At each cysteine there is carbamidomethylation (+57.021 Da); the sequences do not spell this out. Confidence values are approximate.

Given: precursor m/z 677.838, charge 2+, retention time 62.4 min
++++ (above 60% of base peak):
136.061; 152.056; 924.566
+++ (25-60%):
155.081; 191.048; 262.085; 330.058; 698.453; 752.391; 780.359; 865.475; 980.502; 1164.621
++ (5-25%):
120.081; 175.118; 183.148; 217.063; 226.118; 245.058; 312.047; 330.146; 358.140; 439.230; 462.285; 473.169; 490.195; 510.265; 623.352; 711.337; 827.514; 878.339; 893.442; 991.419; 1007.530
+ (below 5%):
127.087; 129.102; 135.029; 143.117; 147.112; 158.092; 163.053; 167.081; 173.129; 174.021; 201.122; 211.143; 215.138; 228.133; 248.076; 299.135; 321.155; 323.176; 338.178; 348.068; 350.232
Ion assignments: 158.092 = y1-NH3, 163.053 = a1, 175.118 = y1, 191.048 = b1, 262.085 = b2, 321.155 = y2-NH3, 338.178 = y2, 439.230 = y3, 490.195 = b4, 510.265 = y4, 623.352 = y5, 752.391 = y6, 865.475 = y7, 980.502 = y8, 1164.621 = y10
Match: [Carbamyl]-M[Oxidation]ALDIEIATYR
Conf.: strong
PTMs: carbamylation on the N-terminus and oxidation on M1; Calculated monoisotopic mass: 1353.6599 Da; Intensity explained: 30%; Backbone bonds with an ion: 10 of 10; Measured neutral mass: 1353.661 Da; Stretches of unproven order: none

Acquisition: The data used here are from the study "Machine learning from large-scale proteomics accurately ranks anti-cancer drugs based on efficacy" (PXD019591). The sample analysed here came from Homo sapiens. Conditions of this sample: material: cancer cell line. The protease here was trypsin. Acquisition instrument: Q Exactive Plus.